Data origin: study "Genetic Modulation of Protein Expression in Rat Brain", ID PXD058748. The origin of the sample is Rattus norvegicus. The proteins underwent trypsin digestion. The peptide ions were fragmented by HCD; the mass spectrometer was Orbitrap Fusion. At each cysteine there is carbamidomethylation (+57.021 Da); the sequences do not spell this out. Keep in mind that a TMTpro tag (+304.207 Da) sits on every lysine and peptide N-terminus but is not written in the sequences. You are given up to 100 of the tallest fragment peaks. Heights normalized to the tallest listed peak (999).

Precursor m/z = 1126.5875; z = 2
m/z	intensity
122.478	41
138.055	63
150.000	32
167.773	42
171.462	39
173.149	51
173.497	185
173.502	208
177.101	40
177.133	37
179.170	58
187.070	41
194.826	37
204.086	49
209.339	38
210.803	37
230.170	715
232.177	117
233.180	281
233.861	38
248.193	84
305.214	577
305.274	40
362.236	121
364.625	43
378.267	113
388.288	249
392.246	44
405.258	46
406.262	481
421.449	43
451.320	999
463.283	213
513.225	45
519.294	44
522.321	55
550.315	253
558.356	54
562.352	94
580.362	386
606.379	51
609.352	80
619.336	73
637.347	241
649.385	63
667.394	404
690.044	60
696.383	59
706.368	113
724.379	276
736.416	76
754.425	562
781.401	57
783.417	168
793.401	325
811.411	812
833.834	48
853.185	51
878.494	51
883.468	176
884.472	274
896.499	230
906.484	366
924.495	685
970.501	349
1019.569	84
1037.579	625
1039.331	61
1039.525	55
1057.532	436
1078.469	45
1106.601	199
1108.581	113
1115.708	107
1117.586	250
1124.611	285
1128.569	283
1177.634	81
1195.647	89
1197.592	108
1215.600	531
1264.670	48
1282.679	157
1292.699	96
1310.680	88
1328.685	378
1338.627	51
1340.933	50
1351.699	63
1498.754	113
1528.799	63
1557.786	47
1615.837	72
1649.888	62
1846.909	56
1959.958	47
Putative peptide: TGSSSSILSASSESSEK
Estimated probability: 0.99
Not ruled out: -
Calculated mass: 2251.1676 Da; Precursor error: -3.2 ppm; Intensity explained: 74%; Cleavages seen: 16 of 16; Neutral mass: 2251.160 Da
Explained peaks:
305.214,cleaved tag
378.267,a1
406.262,b1
451.320,y1
463.283,b2
522.321,a3
550.315,b3
562.352,y2-H2O
580.362,y2
609.352,a4
619.336,b4-H2O
637.347,b4
649.385,y3-H2O
667.394,y3
696.383,a5
706.368,b5-H2O
724.379,b5
736.416,y4-H2O
754.425,y4
783.417,a6
793.401,b6-H2O
811.411,b6
883.468,y5
896.499,a7
906.484,b7-H2O
924.495,b7
970.501,y6
1019.569,b8-H2O
1037.579,b8
1039.525,y7-H2O
1057.532,y7
1106.601,b9-H2O
1117.586,prec-H2O^2+
1124.611,b9
1128.569,y8
1177.634,b10-H2O
1195.647,b10
1197.592,y9-H2O
1215.600,y9
1264.670,b11-H2O
1282.679,b11
1310.680,y10-H2O
1328.685,y10
1351.699,b12-H2O
1498.754,b13
1528.799,y12
1615.837,y13
1846.909,y16